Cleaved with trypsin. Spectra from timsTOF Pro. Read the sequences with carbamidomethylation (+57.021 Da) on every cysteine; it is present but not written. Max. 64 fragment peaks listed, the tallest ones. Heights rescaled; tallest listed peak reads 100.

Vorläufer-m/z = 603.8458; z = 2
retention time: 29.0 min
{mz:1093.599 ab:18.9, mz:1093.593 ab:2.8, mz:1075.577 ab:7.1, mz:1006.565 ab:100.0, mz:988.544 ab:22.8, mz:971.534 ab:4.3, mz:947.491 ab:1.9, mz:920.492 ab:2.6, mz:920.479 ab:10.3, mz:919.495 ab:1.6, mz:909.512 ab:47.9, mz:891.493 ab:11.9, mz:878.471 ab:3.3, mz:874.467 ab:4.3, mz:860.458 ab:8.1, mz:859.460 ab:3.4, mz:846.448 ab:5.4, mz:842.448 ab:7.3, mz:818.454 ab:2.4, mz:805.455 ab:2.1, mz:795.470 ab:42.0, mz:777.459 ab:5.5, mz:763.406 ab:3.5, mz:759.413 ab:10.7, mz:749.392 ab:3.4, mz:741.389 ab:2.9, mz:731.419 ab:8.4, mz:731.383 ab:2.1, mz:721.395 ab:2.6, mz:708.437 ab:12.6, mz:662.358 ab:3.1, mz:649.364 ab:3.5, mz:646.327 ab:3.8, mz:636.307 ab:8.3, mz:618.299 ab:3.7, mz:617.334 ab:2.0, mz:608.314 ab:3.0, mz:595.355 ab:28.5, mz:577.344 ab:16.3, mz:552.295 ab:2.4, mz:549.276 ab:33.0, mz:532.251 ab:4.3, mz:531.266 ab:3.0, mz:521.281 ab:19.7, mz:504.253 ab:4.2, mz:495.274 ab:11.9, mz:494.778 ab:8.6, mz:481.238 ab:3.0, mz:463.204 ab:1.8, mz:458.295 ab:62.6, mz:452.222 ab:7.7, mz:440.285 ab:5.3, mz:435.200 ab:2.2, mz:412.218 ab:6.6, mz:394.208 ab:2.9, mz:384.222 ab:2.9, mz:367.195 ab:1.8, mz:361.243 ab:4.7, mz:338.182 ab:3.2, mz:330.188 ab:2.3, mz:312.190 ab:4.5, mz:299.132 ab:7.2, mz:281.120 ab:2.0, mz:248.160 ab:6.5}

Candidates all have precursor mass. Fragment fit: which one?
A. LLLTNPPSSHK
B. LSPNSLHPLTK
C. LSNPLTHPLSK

Option B: LSPNSLHPLTK.

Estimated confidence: very high, 99%
Explained peaks: y9 = 1006.565, y4 = 458.295, y8 = 909.512, y7 = 795.470, int PNSLH = 549.276, y5 = 595.355, y10 = 1093.599, y5-H2O = 577.344, y6 = 708.437, y9-NH3++ = 495.274, y9-H2O++ = 494.778, int NSLH = 452.222, int SPN = 299.132, y10-H2O = 1075.577, b4 = 412.218, y2 = 248.160, y7-H2O = 777.459, b8 = 846.448, y4-H2O = 440.285, y3 = 361.243, int PLT = 312.190, int PNSLHP = 646.327, b7 = 749.392, int SLH = 338.182, b5-H2O = 481.238, a4 = 384.222, b4-H2O = 394.208, a7 = 721.395, a8 = 818.454, b7-H2O = 731.383